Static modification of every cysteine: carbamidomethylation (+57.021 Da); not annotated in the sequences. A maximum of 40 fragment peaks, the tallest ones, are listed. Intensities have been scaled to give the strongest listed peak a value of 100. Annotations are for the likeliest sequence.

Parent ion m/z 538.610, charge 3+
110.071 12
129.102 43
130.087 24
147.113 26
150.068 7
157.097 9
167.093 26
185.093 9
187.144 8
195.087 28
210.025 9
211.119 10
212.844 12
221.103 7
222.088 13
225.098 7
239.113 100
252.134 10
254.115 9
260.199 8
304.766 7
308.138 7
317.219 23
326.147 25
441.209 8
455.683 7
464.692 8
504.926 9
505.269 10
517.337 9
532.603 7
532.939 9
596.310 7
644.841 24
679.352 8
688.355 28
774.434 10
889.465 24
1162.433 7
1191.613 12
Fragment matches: 239.113 [b2], 129.102 [y1-H2O], 688.355 [y13^2], 147.113 [y1], 326.147 [b3], 889.465 [y8], 644.841 [y12^2], 130.087 [y1-NH3], 317.219 [y3], 110.071 [Imm-H], 1191.613 [y11], 774.434 [y7], 211.119 [a2], 517.337 [y5], 157.097 [internal SP-CO], 532.939 [p-NH3^3], 185.093 [internal SP], 504.926 [y14^3], 260.199 [y2], 679.352 [y13-H2O^2], 596.310 [y11^2], 225.098 [internal HS], 308.138 [b3-H2O], 221.103 [b2-H2O], 532.603 [p-H2O^3]
Sequence: THSPSSKDEQSIGLK - 99%
Mods: none
Chemical formula: C67H112N20O26
Monoisotopic mass: 1612.8057 Da
Intensity explained: 73%
Bonds covered: 10 of 14
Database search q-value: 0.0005
Measured neutral mass: 1612.808 Da

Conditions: Species listed for the study: Mus musculus and Rattus norvegicus. Proteolysis: trypsin.